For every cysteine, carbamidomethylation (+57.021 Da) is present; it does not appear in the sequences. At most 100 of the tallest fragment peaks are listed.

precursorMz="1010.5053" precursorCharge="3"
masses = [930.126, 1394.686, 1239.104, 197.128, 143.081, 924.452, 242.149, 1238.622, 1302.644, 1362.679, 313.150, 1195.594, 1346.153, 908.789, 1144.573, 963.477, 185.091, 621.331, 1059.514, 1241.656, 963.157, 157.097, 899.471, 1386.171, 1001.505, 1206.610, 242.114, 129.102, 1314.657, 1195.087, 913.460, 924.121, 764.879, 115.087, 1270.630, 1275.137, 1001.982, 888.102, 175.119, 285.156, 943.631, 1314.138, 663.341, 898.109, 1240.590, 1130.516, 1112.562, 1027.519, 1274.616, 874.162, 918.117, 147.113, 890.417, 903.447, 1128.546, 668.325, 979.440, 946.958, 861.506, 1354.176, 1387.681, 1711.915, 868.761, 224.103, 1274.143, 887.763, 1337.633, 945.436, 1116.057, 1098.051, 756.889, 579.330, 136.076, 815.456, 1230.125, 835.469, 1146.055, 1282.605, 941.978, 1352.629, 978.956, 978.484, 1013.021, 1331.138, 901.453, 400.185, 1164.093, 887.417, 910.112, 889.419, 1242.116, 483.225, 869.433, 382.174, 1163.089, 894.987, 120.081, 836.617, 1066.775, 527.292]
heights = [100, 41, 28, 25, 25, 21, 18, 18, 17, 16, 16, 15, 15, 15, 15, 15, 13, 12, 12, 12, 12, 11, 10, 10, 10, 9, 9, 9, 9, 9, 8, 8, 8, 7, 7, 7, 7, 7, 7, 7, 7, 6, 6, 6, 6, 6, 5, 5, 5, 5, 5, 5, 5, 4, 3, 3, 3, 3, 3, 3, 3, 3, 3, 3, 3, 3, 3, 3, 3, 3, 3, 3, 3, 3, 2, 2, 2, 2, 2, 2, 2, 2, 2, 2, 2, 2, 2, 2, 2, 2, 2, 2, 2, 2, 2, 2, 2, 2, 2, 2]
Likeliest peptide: AAVPSGASTGIYEALELRDNDKTRYM[Oxidation]GK
Reliability: very high
Lower-ranked matches: nothing close
Modifications: oxidation on M26
Error: +0.6 ppm
Source protein: Alpha-enolase (ENO1, P06733)
Organism: Homo sapiens
Fragment assignments: 930.126 = y25+++, 1394.686 = y25++, 143.081 = b2+, 242.149 = b3+, 1238.622 = y21++, 1302.644 = y23++, 1362.679 = y25-CH4SO++, 313.150 = internal-PSGA, 1195.594 = y20++ isotope, 1346.153 = y24++, 1144.573 = y19++, 1059.514 = y17++, 899.471 = y7+, 1386.171 = y25-NH3++, 1206.610 = y21-CH4SO++, 242.114 = internal-PSG, 129.102 = y1-H2O+, 1195.087 = y20++, 913.460 = y15++, 115.087 = a2+, 1027.519 = y17-CH4SO++, 147.113 = y1+, 1128.546 = y9+, 224.103 = internal-PSG-H2O, 1274.143 = y22++, 1337.633 = y24-NH3++, 1116.057 = y18++, 756.889 = y12++, 136.076 = imm Y, 400.185 = internal-PSGAS, 869.433 = y14-NH3++, 1163.089 = y20-CH4SO++

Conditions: Organism of origin: Homo sapiens. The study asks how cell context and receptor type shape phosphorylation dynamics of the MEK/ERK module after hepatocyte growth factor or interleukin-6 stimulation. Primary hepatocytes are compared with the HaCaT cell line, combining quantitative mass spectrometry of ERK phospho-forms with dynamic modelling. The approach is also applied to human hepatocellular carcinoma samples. Proteins were proteolysed with trypsin. Fragmentation was carried out by HCD.